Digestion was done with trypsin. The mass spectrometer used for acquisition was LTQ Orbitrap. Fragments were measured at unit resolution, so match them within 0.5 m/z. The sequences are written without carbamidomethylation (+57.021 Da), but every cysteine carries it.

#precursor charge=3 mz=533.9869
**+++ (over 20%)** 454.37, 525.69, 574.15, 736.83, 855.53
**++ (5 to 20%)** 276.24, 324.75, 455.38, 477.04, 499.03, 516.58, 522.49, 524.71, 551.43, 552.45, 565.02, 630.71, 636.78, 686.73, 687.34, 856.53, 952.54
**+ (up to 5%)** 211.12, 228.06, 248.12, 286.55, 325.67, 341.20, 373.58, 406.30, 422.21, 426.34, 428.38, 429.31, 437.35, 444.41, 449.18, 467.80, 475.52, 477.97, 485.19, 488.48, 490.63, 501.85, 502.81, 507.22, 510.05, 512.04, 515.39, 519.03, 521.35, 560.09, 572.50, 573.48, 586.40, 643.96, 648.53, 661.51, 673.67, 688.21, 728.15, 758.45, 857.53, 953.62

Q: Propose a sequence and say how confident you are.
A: KVLLPPPPADKPAEK [near certain, 99%]

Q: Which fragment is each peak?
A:
324.75,b6++
428.38,y8++
437.35,b4-NH3
444.41,y4
454.37,b4
455.38,b4 M+1
477.04,y9++
516.58,y10-H2O++
525.69,y10++
551.43,b5
552.45,b5 M+1
574.15,y11++
630.71,y12++
648.53,b6
687.34,y6
688.21,y6 M+1
736.83,y14++
758.45,y7
855.53,y8
856.53,y8 M+1
952.54,y9
953.62,y9 M+1